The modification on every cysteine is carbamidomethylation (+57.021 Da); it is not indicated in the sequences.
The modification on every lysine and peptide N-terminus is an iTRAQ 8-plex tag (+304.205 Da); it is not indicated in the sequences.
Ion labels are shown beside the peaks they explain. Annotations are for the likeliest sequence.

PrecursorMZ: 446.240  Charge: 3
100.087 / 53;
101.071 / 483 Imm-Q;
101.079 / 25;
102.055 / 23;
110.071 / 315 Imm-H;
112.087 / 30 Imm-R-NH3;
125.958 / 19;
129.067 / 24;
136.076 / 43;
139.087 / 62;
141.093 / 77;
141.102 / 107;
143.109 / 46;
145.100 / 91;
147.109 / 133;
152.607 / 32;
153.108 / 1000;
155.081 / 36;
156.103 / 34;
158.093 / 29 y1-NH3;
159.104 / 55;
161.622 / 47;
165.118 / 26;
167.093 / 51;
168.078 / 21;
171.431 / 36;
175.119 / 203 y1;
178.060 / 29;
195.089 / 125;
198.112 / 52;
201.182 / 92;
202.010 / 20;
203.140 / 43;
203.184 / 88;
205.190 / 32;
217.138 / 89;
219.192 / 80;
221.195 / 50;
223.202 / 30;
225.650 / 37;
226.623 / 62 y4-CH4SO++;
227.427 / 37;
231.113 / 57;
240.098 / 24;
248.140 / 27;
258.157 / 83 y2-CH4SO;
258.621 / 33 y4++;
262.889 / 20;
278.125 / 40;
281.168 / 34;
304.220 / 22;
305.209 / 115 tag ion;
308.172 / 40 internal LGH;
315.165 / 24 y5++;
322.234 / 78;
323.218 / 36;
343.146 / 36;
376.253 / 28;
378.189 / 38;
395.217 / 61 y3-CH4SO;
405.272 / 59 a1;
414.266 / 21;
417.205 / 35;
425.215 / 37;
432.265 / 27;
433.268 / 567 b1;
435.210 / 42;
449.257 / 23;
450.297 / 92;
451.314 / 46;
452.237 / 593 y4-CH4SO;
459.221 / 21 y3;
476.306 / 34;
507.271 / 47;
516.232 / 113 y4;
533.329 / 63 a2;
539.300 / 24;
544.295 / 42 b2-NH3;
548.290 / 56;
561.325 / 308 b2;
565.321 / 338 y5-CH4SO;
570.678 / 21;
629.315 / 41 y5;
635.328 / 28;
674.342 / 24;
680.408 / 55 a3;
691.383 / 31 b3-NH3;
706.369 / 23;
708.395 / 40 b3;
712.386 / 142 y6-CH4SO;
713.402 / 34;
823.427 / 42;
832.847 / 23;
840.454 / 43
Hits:
1. QQFLGHM[Oxidation]R - almost certain
Modifications: oxidation on M7
Elemental formula: C51[13C]7H93N18[15N]O15S
Theoretical neutral mass: 1335.7024 Da
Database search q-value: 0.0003
Neutral mass: 1335.698 Da
Stretches of unproven order: H6-M7

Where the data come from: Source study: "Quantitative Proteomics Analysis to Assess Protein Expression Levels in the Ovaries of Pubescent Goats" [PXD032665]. The specimen is from Capra hircus. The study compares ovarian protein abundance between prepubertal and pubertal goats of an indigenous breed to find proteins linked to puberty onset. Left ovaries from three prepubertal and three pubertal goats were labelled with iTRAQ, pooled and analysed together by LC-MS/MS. Sample details: strain: Anhui white goat; material: ovary; itraq mix: prepubertal and pubertal ovaries. enzyme=trypsin. Tandem mass spectra were obtained on Q Exactive HF.